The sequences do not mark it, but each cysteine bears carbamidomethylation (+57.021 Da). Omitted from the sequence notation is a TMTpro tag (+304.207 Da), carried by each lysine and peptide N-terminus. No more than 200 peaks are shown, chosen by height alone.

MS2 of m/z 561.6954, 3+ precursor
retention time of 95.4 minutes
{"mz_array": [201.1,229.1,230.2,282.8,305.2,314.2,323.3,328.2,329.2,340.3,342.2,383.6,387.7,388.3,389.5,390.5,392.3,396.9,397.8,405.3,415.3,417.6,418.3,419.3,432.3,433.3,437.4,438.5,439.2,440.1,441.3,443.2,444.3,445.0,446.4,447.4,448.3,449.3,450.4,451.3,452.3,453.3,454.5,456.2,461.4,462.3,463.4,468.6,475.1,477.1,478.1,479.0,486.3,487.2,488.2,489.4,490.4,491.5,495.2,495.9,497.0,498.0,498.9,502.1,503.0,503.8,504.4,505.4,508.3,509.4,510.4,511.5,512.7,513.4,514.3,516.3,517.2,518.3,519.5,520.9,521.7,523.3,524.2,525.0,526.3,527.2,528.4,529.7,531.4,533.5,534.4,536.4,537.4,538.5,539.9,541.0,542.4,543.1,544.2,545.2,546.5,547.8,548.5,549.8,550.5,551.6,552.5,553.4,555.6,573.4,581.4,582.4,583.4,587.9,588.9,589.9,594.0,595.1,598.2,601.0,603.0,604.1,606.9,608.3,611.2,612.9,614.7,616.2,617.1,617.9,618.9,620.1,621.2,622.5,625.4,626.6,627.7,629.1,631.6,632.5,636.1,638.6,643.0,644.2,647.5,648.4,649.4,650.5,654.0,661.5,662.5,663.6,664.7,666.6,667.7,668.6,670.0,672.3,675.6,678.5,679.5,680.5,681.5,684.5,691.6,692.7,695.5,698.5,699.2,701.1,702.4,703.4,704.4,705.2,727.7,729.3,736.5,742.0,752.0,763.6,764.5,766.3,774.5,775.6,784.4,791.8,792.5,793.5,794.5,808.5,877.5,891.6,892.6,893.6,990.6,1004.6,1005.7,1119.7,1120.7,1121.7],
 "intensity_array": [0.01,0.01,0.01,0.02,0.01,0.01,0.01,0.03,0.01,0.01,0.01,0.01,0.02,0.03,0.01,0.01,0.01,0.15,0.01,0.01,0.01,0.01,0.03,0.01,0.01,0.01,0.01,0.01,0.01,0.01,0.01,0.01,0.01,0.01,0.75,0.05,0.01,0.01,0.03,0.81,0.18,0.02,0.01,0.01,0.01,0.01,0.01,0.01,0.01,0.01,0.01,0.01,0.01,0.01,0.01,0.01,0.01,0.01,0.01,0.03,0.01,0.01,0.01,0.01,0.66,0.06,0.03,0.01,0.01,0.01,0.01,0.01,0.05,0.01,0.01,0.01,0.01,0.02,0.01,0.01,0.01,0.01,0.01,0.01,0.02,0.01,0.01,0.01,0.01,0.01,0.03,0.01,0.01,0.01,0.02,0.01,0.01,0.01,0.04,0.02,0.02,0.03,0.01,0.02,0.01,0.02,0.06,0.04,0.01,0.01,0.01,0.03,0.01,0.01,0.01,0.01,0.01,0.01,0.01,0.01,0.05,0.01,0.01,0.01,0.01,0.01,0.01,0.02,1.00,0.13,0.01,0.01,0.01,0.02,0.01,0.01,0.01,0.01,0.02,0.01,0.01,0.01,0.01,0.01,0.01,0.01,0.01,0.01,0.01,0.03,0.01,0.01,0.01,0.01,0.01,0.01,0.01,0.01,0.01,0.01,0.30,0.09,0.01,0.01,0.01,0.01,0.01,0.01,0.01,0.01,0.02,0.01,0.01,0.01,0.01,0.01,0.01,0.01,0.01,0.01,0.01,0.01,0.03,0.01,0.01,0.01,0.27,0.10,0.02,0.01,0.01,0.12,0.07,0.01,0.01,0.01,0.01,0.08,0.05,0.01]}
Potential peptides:
  LFGGLVLDIK (99%)
Elemental formula: C68[13C]14H137N13[15N]4O19
Intensity explained: 66%
Bond coverage: 3 of 9
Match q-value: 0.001
From protein: Electroneutral sodium bicarbonate exchanger 1 (SLC4A8, Q2Y0W8)
Taxon: Homo sapiens
Observed mass: 1682.064 Da
Assigned peaks: {"396.9": "b5^2+ or y4^2+", "418.3": "b1", "419.3": "b1 iso1", "446.4": "y5^2+ or b6^2+", "451.3": "y1", "452.3": "y1 iso1", "503.0": "y6^2+ or b7^2+", "546.5": "y2-18", "617.1": "b9^2+", "679.5": "y3 or b4", "792.5": "y4 or b5", "891.6": "y5 or b6", "1119.7": "b8", "1120.7": "b8 iso1"}

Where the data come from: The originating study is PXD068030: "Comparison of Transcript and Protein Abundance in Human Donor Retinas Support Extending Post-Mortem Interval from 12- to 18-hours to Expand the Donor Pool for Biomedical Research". The sample under study is from Homo sapiens. Recorded for this sample: material: retina (macular punch inferior to fovea); mixed in multiplex: post-mortem interval 12 h and 18 h, 7 donors; fraction: high pH fraction 40% acetonitrile. Digest: trypsin. Measured on Orbitrap Eclipse (CID). Fragments were measured at unit resolution, so match them within 0.5 m/z.